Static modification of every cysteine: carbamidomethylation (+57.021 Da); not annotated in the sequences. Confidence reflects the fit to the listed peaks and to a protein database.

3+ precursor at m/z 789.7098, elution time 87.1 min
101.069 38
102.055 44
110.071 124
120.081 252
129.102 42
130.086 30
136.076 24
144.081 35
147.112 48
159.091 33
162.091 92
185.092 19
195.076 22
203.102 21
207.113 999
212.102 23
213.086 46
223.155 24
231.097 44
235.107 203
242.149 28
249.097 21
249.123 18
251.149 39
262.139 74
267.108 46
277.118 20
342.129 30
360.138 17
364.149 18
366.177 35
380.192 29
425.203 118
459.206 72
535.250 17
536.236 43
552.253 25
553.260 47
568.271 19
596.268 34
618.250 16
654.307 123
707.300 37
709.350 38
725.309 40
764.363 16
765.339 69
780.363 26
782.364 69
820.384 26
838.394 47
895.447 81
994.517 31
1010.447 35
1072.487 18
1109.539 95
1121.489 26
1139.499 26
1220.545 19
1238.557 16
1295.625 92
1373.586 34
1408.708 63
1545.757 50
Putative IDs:
1. SFETEVEHLWDVLQTQYDK: confident
Precursor mass error: +0.4 ppm
Share of listed intensity explained: 85%
Source protein: Cytoplasmic filament protein A (HMPREF9195_01618, A0AA87TEN0)
Protein positions: 411-429
Neutral mass: 2366.108 Da
Ion assignments: 147.112 -> y1; 262.139 -> y2; 425.203 -> y3; 553.260 -> y4; 654.307 -> y5; 782.364 -> y6; 895.447 -> y7; 994.517 -> y8; 1109.539 -> y9; 1295.625 -> y10; 1408.708 -> y11; 1545.757 -> y12; 235.107 -> b2; 364.149 -> b3; 1072.487 -> b9; 1373.586 -> b11; 129.102 -> y1-H2O; 130.086 -> y1-NH3; 535.250 -> y4-H2O; 536.236 -> y4-NH3; 764.363 -> y6-H2O; 765.339 -> y6-NH3; 207.113 -> a2; 203.102 -> int(ET-CO); 213.086 -> int(ET-H2O); 223.155 -> int(HL-CO); 231.097 -> int(ET); 242.149 -> int(LQ); 249.097 -> int(EH-H2O); 249.123 -> int(FE-CO); 251.149 -> int(HL); 267.108 -> int(EH); 277.118 -> int(FE); 342.129 -> int(ETE-H2O); 360.138 -> int(ETE); 366.177 -> int(VEH); 380.192 -> int(EHL); 459.206 -> int(ETEV); 552.253 -> int(HLWD); 101.069 -> immonium Q; 102.055 -> immonium E; 110.071 -> immonium H; 120.081 -> immonium F; 136.076 -> immonium Y; 159.091 -> immonium W

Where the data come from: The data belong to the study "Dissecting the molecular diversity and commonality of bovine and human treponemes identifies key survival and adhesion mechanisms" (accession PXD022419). The sample: material: cell pellet. The digesting enzyme was trypsin. The mass spectrometer was Q Exactive.